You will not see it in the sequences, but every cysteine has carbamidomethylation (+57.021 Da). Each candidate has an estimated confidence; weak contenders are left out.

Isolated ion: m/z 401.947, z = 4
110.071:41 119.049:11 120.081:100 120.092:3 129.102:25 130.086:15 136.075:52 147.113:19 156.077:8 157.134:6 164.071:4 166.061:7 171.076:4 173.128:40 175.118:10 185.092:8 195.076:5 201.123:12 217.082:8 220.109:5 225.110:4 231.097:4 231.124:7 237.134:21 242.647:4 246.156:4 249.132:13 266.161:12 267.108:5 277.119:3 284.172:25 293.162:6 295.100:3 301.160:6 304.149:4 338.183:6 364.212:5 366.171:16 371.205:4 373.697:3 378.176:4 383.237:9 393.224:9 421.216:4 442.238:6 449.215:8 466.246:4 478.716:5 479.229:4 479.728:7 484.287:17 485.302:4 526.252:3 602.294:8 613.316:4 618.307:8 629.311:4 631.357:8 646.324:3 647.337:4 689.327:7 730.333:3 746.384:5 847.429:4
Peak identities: nothing assigned
Suggested sequence: none found
Precursor neutral mass: 1603.759 Da

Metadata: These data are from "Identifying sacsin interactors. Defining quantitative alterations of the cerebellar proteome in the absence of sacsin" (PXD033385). The study covers Homo sapiens and Mus musculus. Conditions of this sample: strain: C57BL/6; material: cerebellum; genotype: wild type; extract: whole tissue lysate (8 M urea); method: Orbitrap Exploris 480. Digestion of the proteins employed trypsin. Note that fragmentation was by HCD.